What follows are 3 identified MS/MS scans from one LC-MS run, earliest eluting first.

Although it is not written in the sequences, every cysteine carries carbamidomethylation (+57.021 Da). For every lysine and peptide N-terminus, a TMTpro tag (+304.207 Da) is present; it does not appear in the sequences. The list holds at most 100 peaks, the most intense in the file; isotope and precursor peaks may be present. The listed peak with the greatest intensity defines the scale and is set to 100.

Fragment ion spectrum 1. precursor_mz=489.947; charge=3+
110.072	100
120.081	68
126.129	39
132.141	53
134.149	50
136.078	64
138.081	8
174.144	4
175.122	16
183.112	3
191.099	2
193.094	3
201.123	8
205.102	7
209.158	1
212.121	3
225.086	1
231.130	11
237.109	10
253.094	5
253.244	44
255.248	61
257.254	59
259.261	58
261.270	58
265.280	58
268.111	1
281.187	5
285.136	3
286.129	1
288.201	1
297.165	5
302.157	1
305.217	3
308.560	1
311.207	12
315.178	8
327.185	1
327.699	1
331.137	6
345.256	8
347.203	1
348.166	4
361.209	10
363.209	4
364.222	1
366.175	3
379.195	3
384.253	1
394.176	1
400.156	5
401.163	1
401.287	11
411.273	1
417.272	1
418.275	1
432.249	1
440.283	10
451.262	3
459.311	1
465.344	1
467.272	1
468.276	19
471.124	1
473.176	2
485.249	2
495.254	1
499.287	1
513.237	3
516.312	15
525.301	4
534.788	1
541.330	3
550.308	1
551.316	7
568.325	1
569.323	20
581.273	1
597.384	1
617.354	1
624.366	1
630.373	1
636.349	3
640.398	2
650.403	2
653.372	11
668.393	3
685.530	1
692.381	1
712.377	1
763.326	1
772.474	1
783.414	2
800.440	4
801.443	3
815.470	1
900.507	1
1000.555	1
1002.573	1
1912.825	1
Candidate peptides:
* YTVFHDLIR, confident, 99%
Chemical formula: C63[13C]7H107N15[15N]2O17 | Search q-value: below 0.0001 | Observed mass: 1466.819 Da | Residues whose order the peaks leave open: none
Peak annotations: 110.072 immonium H | 120.081 immonium F | 126.129 reporter ion | 132.141 reporter ion | 134.149 reporter ion | 136.078 immonium Y | 175.122 y1 | 183.112 internal TV-H2O | 201.123 internal TV | 253.094 internal HD | 285.136 internal FH | 288.201 y2 | 327.185 y5 2+ | 366.175 internal HDL | 401.287 y3 | 440.283 a1 | 468.276 b1 | 485.249 internal TVFH | 499.287 y4-NH3 | 516.312 y4 | 541.330 a2 | 551.316 b2-H2O | 569.323 b2 | 636.349 y5-NH3 | 640.398 a3 | 653.372 y5 | 668.393 b3 | 783.414 y6-NH3 | 800.440 y6 | 801.443 y6 isotope | 815.470 b4 | 1000.555 y8

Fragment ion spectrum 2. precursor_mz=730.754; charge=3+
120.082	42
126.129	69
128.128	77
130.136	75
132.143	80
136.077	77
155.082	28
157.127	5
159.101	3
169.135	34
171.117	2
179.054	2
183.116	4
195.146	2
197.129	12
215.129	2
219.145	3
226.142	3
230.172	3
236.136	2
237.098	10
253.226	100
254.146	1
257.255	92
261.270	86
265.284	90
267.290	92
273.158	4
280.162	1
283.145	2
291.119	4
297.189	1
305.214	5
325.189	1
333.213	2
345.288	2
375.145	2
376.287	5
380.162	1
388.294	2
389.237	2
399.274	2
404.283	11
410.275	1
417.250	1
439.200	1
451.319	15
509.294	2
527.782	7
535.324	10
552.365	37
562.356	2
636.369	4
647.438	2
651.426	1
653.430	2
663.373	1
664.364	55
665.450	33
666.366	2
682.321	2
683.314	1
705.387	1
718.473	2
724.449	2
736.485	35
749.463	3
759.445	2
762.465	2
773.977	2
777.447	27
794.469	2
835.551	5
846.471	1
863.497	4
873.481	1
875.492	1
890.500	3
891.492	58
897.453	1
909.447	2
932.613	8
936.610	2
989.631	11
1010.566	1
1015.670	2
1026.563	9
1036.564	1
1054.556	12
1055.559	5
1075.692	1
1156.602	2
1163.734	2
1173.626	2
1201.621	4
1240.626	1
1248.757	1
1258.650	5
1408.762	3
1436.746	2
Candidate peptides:
* VMEINYFGPVALTK, confident, 99%
Chemical formula: C90[13C]14H166N18[15N]4O26S | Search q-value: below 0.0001 | Observed mass: 2189.240 Da | Residues whose order the peaks leave open: none
Peak annotations: 120.082 immonium F | 126.129 reporter ion | 128.128 reporter ion | 130.136 reporter ion | 132.143 reporter ion | 136.077 immonium Y | 155.082 internal GP | 169.135 internal PV-CO | 197.129 internal PV | 305.214 intact tag | 325.189 internal GPVA | 376.287 a1 | 404.283 b1 | 451.319 y1 | 535.324 b2 | 552.365 y2 | 636.369 a3 | 647.438 y3-H2O | 664.364 b3 | 665.450 y3 | 718.473 y4-H2O | 736.485 y4 | 759.445 b4-H2O | 777.447 b4 | 835.551 y5 | 863.497 a5 | 873.481 b5-H2O | 891.492 b5 | 932.613 y6 | 989.631 y7 | 1026.563 a6 | 1054.556 b6 | 1055.559 b6 isotope | 1173.626 a7 | 1201.621 b7 | 1240.626 b8-H2O | 1258.650 b8 | 1436.746 b10-H2O

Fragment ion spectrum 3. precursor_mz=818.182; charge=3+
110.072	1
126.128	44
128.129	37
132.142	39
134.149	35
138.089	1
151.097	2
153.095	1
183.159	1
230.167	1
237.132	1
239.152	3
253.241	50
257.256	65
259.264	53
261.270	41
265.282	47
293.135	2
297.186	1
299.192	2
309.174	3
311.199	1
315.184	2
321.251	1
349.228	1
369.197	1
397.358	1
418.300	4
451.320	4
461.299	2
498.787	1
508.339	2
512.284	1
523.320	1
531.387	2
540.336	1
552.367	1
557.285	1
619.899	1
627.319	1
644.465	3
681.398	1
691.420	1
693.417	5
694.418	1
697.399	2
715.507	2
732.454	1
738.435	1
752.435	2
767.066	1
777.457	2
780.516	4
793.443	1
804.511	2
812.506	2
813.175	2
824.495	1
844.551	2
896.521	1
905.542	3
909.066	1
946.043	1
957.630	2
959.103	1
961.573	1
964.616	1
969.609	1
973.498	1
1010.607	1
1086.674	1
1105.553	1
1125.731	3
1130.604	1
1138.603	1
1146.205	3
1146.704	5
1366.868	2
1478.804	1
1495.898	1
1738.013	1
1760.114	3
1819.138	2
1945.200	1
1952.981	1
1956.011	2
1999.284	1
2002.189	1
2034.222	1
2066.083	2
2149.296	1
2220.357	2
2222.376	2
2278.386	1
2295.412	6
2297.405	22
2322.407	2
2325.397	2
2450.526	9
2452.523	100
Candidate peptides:
* ILLAELEQLKGQGK, probable, 90%
Chemical formula: C93[13C]21H197N21[15N]6O30 | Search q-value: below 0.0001 | Observed mass: 2451.524 Da | Residues whose order the peaks leave open: none
Peak annotations: 126.128 reporter ion | 128.129 reporter ion | 132.142 reporter ion | 134.149 reporter ion | 418.300 b1 | 451.320 y1 | 508.339 y2 | 531.387 b2 | 619.899 y6 2+ | 644.465 b3 | 693.417 y4 | 694.418 y4 isotope | 715.507 b4 | 812.506 p-NH3 3+ | 844.551 b5 | 896.521 y11-NH3 2+ | 909.066 b11 2+ | 957.630 b6 | 961.573 y12 2+ | 1086.674 b7 | 1125.731 y5 | 1366.868 y7 | 1495.898 y8 | 1738.013 y10 | 1760.114 b10 | 1945.200 b12 | 2002.189 b13 | 2452.523 p

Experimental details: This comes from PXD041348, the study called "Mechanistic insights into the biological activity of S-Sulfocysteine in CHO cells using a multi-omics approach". The specimen is from Cricetulus griseus. Conditions of this sample: run type: fraction series; strain: CHO-K1 GS; material: cells; extract: tryptic peptides, high pH reversed-phase fraction; fraction: fraction 4. Proteolysis was carried out with trypsin. Source instrument: timsTOF Pro.